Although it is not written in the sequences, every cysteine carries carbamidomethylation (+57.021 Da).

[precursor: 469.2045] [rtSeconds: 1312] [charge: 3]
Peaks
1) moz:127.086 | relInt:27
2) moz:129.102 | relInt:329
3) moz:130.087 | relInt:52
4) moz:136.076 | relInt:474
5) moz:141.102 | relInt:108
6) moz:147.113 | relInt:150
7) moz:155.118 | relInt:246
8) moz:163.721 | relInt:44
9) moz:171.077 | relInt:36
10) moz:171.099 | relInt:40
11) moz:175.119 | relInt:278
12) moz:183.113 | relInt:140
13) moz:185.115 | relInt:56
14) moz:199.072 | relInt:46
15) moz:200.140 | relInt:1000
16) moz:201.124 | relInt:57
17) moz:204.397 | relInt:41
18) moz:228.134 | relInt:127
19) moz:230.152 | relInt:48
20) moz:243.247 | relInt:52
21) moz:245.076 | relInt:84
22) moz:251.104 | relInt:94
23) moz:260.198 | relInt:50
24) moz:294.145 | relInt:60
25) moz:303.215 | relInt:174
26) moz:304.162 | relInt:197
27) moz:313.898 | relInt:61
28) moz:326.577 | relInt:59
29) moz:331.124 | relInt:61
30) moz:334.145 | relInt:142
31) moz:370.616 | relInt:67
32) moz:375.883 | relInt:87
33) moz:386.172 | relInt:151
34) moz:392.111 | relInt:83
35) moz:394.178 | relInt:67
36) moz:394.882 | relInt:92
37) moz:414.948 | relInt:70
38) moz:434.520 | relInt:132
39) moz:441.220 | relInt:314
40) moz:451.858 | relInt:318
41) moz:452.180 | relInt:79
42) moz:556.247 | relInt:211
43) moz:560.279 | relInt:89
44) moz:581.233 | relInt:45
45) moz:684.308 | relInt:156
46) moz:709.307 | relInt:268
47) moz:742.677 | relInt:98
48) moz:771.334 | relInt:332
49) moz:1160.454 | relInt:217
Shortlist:
- NIEDYSQDHER, probability 99%
Mods: none
Chemical formula: C57H84N18O24
Calculated mass: 1404.5906 Da
Precursor error: +0.8 ppm
Matched intensity: 53%
Bonds covered: 7 of 10
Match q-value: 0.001
From protein: ATP synthase-associated protein, putative (PF3D7_0611300, C6KSV8)
Residues: 156-166
Organism: Plasmodium falciparum
Observed mass: 1404.592 Da
Residues the ladder does not order: N1-I2, E3-Y5
Labelled peaks:
200.140: a2
136.076: imm. Y
771.334: y6
441.220: y3
175.119: y1
1160.454: y9-H2O
556.247: y4
304.162: y2
684.308: y5
386.172: y6^2
334.145: y5-NH3^2
228.134: b2
251.104: int. YS
245.076: int. ED
331.124: int. SQD

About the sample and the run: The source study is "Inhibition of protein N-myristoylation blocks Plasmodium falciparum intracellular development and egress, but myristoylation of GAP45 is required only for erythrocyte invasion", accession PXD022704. Taxon: Plasmodium falciparum 3D7. Sample conditions: strain: 3D7; material: schizont-stage parasites (saponin-lysed infected erythrocytes); treatment: vehicle (DMSO); time: 11 hours labelling, 34 to 45 hours post-invasion; medium: RPMI 1640 with Albumax II; extract: YnMyr-labelled proteins, neutravidin enriched. The protein sample was treated with trypsin for digestion. Data were collected on Q Exactive.